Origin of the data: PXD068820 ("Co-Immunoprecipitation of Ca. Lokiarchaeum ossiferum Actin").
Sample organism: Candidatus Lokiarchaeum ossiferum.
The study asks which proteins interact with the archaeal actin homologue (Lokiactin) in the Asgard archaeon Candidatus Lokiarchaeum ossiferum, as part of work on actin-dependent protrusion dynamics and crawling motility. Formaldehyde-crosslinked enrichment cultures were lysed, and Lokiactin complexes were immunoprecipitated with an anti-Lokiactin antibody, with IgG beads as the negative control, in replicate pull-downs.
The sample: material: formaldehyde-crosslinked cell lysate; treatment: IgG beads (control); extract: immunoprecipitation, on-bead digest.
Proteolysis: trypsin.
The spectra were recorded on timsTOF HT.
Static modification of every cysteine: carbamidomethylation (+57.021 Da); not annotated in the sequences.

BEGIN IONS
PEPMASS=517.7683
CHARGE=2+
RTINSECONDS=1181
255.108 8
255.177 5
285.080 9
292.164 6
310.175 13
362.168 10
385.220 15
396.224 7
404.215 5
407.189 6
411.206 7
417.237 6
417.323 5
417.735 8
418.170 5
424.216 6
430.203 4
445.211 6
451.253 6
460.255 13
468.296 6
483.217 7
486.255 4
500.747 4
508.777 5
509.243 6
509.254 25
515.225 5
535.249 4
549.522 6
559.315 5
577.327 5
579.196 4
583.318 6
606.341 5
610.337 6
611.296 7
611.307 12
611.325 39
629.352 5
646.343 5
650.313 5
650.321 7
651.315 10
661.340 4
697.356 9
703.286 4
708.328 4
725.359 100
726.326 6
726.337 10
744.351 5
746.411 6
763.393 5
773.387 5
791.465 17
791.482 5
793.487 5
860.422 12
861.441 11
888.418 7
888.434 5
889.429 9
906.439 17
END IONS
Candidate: DRLPENYK - 99%
PTMs: none; Molecular formula: C45H71N13O15; Error: +2.7 ppm; Share of listed intensity explained: 43%; Cleavages seen: 6 of 7; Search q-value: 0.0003; Protein: glycogen phosphorylase (NEF87_001504, A0ABY6HNY2); Residues: 228-235; Taxon: Candidatus Lokiarchaeum; Observed mass: 1033.522 Da; Residues the ladder does not order: P4-E5
Labelled peaks:
310.18	y2
424.22	y3
650.31	y5
763.39	y6
460.26	y7²⁺
385.22	b3
611.31	b5
725.36	b6
888.42	b7
292.16	y2-H2O
407.19	y3-NH3
535.25	y4-H2O
451.25	y7-H2O²⁺
255.11	b2-NH3
708.33	b6-NH3
583.32	a5
860.42	a7
509.25	p-NH3²⁺